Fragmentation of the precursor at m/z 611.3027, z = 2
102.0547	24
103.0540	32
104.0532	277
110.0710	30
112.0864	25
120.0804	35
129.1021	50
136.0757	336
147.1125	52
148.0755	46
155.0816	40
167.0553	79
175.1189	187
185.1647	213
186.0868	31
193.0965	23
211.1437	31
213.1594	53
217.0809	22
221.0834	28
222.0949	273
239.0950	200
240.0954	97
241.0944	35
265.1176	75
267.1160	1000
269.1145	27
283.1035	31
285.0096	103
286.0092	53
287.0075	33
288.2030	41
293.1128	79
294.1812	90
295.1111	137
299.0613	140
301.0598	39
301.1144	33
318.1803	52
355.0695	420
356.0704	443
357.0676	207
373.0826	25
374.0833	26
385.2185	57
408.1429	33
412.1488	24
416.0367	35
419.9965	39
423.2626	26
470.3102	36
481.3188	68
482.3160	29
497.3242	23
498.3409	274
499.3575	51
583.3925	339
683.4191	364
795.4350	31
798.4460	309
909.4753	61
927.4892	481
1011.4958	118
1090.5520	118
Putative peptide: MYEDGQPLIR
Reliability: 99%
Share of listed intensity explained: 50%
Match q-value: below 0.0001
Neutral mass: 1220.591 Da
Order not fixed by the main ion series: G5-Q6, P7-L8
Labelled peaks:
102.0547	24 <immonium E>
103.0540	32 <?>
104.0532	277 <immonium M>
110.0710	30 <?>
112.0864	25 <immonium R-NH3>
120.0804	35 <?>
129.1021	50 <?>
136.0757	336 <immonium Y>
147.1125	52 <?>
148.0755	46 <?>
155.0816	40 <?>
167.0553	79 <?>
175.1189	187 <y1>
185.1647	213 <?>
186.0868	31 <GQ internal>
193.0965	23 <?>
211.1437	31 <PL internal>
213.1594	53 <?>
217.0809	22 <?>
221.0834	28 <?>
222.0949	273 <?>
239.0950	200 <?>
240.0954	97 <?>
241.0944	35 <?>
265.1176	75 <YE-CO internal>
267.1160	1000 <a2>
269.1145	27 <?>
283.1035	31 <?>
285.0096	103 <?>
286.0092	53 <?>
287.0075	33 <?>
288.2030	41 <y2>
293.1128	79 <YE internal>
294.1812	90 <?>
295.1111	137 <b2>
299.0613	140 <?>
301.0598	39 <?>
301.1144	33 <DGQ internal>
318.1803	52 <?>
355.0695	420 <?>
356.0704	443 <?>
357.0676	207 <?>
373.0826	25 <?>
374.0833	26 <?>
385.2185	57 <?>
408.1429	33 <YED internal>
412.1488	24 <?>
416.0367	35 <?>
419.9965	39 <?>
423.2626	26 <?>
470.3102	36 <?>
481.3188	68 <?>
482.3160	29 <?>
497.3242	23 <?>
498.3409	274 <y4>
499.3575	51 <?>
583.3925	339 <?>
683.4191	364 <y6>
795.4350	31 <?>
798.4460	309 <y7>
909.4753	61 <y8-H2O>
927.4892	481 <y8>
1011.4958	118 <?>
1090.5520	118 <y9>

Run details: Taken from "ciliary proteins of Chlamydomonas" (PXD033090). Biological source: Chlamydomonas reinhardtii. Digestion enzyme: trypsin. Spectra from Q Exactive HF, fragmentation method HCD.